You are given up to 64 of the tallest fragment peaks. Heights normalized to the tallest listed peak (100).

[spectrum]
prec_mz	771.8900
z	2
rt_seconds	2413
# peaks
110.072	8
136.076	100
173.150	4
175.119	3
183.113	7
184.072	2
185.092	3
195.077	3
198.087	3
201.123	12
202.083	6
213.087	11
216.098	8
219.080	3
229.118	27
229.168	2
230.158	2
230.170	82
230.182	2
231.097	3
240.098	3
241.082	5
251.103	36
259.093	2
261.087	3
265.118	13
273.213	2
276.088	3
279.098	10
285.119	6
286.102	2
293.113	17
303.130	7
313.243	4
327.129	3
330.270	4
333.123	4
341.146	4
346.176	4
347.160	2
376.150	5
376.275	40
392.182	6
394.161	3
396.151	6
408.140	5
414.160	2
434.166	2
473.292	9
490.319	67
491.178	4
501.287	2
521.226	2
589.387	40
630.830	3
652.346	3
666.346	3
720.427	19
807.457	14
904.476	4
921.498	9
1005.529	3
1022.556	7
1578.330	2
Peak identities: y(1) +K(tmt) at 376.275, y(2) +N at 490.319, y(3) +V at 589.387, y(4) +M at 720.427, y(5) +S at 807.457, y(6) +N at 921.498, y(7) +T at 1022.556, b(2) +ID at 229.118, b(3) +Y at 392.182, b(4) +E at 521.226, y(2)-17 at 473.292, y(6)-17 at 904.476, y(7)-17 at 1005.529, a(2) at 201.123, internal-NS-18 at 184.072, internal-TN-18 at 198.087, internal-NS at 202.083, internal-ET-18 at 213.087, internal-TN at 216.098, internal-SM at 219.080, internal-ET at 231.097, internal-DY-28 at 251.103, internal-YE-28 at 265.118, internal-DY at 279.098, internal-TNS-18 at 285.119, internal-YE at 293.113, internal-TNS at 303.130, internal-NSM at 333.123, internal-YET-18 at 376.150, internal-YET at 394.161, internal-DYE at 408.140, imm(Y) at 136.076, cleaved tag at 230.170
Candidates, best first:
  IDYETNSMVNK(tmt) (99%)
Mods: a TMT 6/10/11-plex tag on K11
Molecular formula: C63[13C]4H108N15[15N]O23S
Matched intensity: 85%
Bond coverage: 9 of 10
Source protein: Albumin-2 (P08688)
Location: 144-154
Protein's organism: Pisum sativum
Order not fixed by the main ion series: I1-D2

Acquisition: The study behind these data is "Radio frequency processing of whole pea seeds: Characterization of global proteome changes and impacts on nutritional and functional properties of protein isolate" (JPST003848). Species sampled: Lathyrus oleraceus subsp. oleraceus. Conditions of this sample: material: seed protein isolate. Protease for the digest: trypsin. Fragment spectra were generated by HCD and measured on Q Exactive.